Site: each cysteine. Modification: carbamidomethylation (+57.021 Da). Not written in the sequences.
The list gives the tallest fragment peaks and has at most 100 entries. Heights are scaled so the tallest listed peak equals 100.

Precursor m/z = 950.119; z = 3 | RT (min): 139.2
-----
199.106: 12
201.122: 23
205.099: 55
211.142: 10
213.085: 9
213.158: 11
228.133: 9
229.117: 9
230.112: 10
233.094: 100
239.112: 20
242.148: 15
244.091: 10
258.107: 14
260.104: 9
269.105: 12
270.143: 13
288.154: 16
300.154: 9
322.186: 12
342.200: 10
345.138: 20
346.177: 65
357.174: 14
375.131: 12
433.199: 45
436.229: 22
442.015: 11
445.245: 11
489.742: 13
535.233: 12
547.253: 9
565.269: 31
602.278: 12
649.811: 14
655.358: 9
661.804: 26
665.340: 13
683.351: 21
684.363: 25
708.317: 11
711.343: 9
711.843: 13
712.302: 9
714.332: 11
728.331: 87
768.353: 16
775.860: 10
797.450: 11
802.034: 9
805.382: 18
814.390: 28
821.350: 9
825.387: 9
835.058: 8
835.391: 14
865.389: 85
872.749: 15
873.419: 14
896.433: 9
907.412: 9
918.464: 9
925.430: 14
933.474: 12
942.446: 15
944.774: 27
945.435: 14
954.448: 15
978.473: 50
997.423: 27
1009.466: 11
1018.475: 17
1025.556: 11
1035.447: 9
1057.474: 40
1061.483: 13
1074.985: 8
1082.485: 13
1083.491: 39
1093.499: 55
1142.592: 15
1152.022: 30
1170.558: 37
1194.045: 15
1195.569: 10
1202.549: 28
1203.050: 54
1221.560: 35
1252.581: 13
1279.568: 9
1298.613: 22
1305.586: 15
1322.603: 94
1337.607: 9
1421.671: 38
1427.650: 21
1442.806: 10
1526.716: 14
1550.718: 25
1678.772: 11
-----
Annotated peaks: [(322.186, "y2+"), (436.229, "y3+"), (565.269, "y4+"), (728.331, "y5+"), (865.389, "y6+"), (433.199, "y6++"), (978.473, "y7+"), (489.742, "y7++"), (1093.499, "y8+"), (547.253, "y8++"), (1221.560, "y9+"), (1322.603, "y10+"), (661.804, "y10++"), (1421.671, "y11+"), (711.343, "y11++"), (1550.718, "y12+"), (775.860, "y12++"), (1678.772, "y13+"), (896.433, "y14++"), (1083.491, "y17++"), (1152.022, "y18++"), (1202.549, "y19++"), (835.058, "y20+++"), (872.749, "y21+++"), (233.094, "b2+"), (346.177, "b3+"), (445.245, "b4+"), (683.351, "b6+"), (814.390, "b7+"), (942.446, "b8+"), (1057.474, "b9+"), (1170.558, "b10+"), (1298.613, "b11+"), (649.811, "b11++"), (1427.650, "b12+"), (714.332, "b12++"), (1526.716, "b13+"), (1337.607, "b22++"), (602.278, "y9-H2O++"), (1305.586, "y10-NH3+"), (945.435, "y15-NH3++"), (1009.466, "y16-NH3++"), (1074.985, "y17-NH3++"), (665.340, "b6-H2O+"), (925.430, "b8-NH3+"), (805.382, "b14-H2O++"), (205.099, "a2+"), (655.358, "a6+"), (201.122, "internal VT"), (213.158, "internal LV"), (229.117, "internal DL"), (230.112, "internal TQ"), (239.112, "internal TH"), (242.148, "internal LQ"), (244.091, "internal QD"), (258.107, "internal QE"), (260.104, "internal MQ"), (269.105, "internal HM"), (345.138, "internal TQD"), (357.174, "internal QDL"), (375.131, "internal MQD"), (711.843, "y11++ isotope"), (835.391, "y20+++ isotope"), (1203.050, "y19++ isotope")]
Suggested sequence: TMLVTHMQDLQEVTQDLHYENFR (confidence 0.99)
Modified residues: none
Monoisotopic mass: 2847.3320 Da
Cleavages seen: 21 of 22
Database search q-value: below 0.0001
Taxon: Sparus aurata
Order not fixed by the main ion series: T1-M2

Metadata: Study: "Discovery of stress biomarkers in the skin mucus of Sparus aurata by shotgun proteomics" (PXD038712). Sampled organism(s): Sparus aurata. Sample conditions: material: skin mucus; treatment: repeated net-handling. Proteins were subjected to digestion with trypsin. Source instrument: Q Exactive.